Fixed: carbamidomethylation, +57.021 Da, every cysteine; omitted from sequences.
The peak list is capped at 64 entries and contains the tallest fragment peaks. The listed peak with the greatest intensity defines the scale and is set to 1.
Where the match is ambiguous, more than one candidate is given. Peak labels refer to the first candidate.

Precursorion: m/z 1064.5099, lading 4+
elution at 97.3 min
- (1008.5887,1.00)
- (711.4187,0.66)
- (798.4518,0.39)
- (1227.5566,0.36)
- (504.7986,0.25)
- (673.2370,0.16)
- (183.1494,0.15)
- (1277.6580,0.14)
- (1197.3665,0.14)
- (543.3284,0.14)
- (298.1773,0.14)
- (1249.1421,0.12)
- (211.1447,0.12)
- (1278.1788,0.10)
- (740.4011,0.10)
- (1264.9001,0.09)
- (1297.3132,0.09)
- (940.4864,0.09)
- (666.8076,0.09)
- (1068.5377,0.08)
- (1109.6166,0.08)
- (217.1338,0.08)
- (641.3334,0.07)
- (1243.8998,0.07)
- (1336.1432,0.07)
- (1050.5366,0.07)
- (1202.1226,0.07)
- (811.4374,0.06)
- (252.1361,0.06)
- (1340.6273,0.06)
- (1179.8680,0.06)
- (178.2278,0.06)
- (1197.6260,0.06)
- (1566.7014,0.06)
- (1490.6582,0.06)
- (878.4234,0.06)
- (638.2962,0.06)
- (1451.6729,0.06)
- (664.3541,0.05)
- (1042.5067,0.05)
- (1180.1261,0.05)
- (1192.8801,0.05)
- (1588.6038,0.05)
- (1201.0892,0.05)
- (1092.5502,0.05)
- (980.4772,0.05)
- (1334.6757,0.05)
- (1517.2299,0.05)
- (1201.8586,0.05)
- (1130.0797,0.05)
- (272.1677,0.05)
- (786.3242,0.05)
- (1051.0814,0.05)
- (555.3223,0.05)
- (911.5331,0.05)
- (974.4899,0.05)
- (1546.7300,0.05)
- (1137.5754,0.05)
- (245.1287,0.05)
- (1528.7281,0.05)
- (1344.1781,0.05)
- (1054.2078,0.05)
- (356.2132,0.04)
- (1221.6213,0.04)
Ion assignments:
m/z 543.3284: y5
m/z 272.1677: y5^2
m/z 711.4187: y7 +PA
m/z 356.2132: y7^2
m/z 798.4518: y8 +S
m/z 911.5331: y9 +L
m/z 1008.5887: y10 +P
m/z 504.7986: y10^2
m/z 555.3223: y11^2 +T
m/z 1249.1421: y24^2
m/z 1277.6580: y25^2 +G
m/z 245.1287: b2 +FP
m/z 641.3334: b6
m/z 740.4011: b7 +V
m/z 811.4374: b8 +A
m/z 940.4864: b9 +E
m/z 1068.5377: b10 +Q
m/z 1588.6038: b14
m/z 1050.5366: b10-H2O
m/z 217.1338: a2
m/z 183.1494: internal-PL-CO
m/z 211.1447: internal-PL
m/z 252.1361: internal-PPG
m/z 298.1773: internal-PLS
Rank 1: FPPGLEVAEQS(ph)S(ph)GELGPGNEPAAHSLWDLTPLSPAPLASR (85%)
Molecular formula: C183H282N48O65P2 | Monoisotopic mass: 4253.9712 Da | Precursor mass error: +9.2 ppm | Source protein: Microtubule-associated protein 1A (Map1a, Q9QYR6) | Location: 2249-2288 | Order not fixed by the main ion series: F1-P2, P3-E6, S11-E14, P17-L29, P34-A35, P36-R40

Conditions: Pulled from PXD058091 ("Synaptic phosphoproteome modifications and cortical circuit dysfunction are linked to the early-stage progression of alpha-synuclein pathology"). Sampled organism(s): Mus musculus. Recorded for this sample: strain: C57; material: sensorimotor cortex homogenate; treatment: alpha-synuclein preformed fibrils; time: 3 months post-injection; extract: phosphopeptide enrichment (PolyMAC). The peptides come from proteins digested with trypsin. Tandem mass spectra were obtained on Orbitrap Fusion Lumos by means of HCD fragmentation.